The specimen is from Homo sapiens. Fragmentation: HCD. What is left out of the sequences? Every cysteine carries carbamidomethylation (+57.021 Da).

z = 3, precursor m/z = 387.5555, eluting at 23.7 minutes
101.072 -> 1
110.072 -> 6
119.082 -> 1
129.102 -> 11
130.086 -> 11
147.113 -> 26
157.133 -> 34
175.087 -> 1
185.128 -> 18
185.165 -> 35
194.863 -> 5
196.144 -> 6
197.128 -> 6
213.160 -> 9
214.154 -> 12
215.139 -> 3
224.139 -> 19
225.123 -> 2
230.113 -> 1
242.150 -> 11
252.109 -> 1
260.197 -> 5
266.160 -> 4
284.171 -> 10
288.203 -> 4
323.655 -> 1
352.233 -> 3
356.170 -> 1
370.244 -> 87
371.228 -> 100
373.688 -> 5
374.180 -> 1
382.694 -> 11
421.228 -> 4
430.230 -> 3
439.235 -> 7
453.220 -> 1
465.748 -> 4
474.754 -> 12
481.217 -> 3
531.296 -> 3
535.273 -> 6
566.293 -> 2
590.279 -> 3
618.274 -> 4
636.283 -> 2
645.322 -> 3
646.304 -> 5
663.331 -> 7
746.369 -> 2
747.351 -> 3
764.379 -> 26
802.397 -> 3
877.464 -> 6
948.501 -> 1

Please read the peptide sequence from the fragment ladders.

The neutral mass of the precursor (m/z 387.5555, 3+) is 1159.645 Da.

y series, read from the C-terminus, starting from water plus a proton (19.018):
y1 147.113: +128.095 = K
y2 284.171: +137.058 = H
y3 421.228: +137.057 = H
y4 535.273: +114.045 = N
y5 663.331: +128.058 = Q
y6 764.379: +101.048 = T
y7 877.464: +113.085 = L/I
y8 948.501: +71.037 = A
The whole peptide (MH+) lies 212.15 above the last y ion, matching tentatively L/I + V, order unknown

Putting the steps together: (212.15 Da)ALTQNHHK. This is not a full sequence. Read L as L or I.

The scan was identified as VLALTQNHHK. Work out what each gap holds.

212.15: VL, 212.152 by calculation
The peptide's calculated mass is 1159.646 Da.

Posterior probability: 0.99
Fragment matches:
y1 147.113
y2 284.171
y3 421.228
y4 535.273
y5 663.331
y6 764.379
y6²⁺ 382.694
y7 877.464
y7²⁺ 439.235
y8 948.501
y8²⁺ 474.754
y9²⁺ 531.296
b2 213.160
y1-H2O 129.102
y1-NH3 130.086
y2-H2O 266.160
y5-NH3 646.304
y5-NH3²⁺ 323.655
y6-H2O 746.369
y6-NH3 747.351
y6-H2O²⁺ 373.688
y6-NH3²⁺ 374.180
y7-H2O²⁺ 430.230
y8-H2O²⁺ 465.748
a2 185.165
int(TQNH) 481.217
immonium Q 101.072
immonium H 110.072